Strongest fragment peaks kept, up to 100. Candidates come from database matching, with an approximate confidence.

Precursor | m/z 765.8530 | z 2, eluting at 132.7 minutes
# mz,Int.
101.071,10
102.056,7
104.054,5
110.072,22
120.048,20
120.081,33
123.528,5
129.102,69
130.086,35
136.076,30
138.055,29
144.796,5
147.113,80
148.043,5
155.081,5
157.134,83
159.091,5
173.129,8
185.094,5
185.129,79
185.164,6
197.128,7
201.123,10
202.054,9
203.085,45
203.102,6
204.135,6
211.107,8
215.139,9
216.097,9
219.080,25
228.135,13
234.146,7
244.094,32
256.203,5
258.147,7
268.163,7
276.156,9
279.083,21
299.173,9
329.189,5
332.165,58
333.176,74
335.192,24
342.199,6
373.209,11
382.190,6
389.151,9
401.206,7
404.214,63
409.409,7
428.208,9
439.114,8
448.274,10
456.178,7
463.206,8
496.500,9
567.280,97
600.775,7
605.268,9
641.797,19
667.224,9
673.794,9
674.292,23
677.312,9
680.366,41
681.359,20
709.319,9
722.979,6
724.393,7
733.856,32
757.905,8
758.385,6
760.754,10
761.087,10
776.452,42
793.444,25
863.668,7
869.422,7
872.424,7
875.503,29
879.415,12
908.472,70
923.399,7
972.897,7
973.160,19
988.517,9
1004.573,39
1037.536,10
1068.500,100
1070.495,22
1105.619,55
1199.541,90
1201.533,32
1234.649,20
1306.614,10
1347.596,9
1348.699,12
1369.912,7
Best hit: LAM(+15.99)MC(+57.02)DIIYAGEK (high)
Mass error: -0.9 ppm
Explained intensity: 56%
Cleavages seen: 12 of 12
Measured neutral mass: 1529.691 Da
Labelled peaks: {"immonium E": 102.056, "immonium M": 104.054, "y1-H2O": 129.102, "y1-NH3": 130.086, "immonium Y": 136.076, "y1": 147.113, "a2": 157.134, "b2": 185.129, "int. AM(+15.99)": 219.080, "y2-H2O": 258.147, "y2": 276.156, "int. M(+15.99)M": 279.083, "b3": 332.165, "y3": 333.176, "int. C(+57.02)DI": 389.151, "y4": 404.214, "int. M(+15.99)MC(+57.02)": 439.114, "b4": 463.206, "y5": 567.280, "y11-CH4SO++": 641.797, "y11++": 673.794, "y12-CH4SO++": 677.312, "y6": 680.366, "y12++": 709.319, "prec-CH4SO++": 733.856, "y7": 793.444, "y8": 908.472, "y9": 1068.500, "y10": 1199.541}

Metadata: The sample material stems from Homo sapiens. Experimental condition: method: Q Exactive, LC-MS/MS. Fragmentation mode: HCD.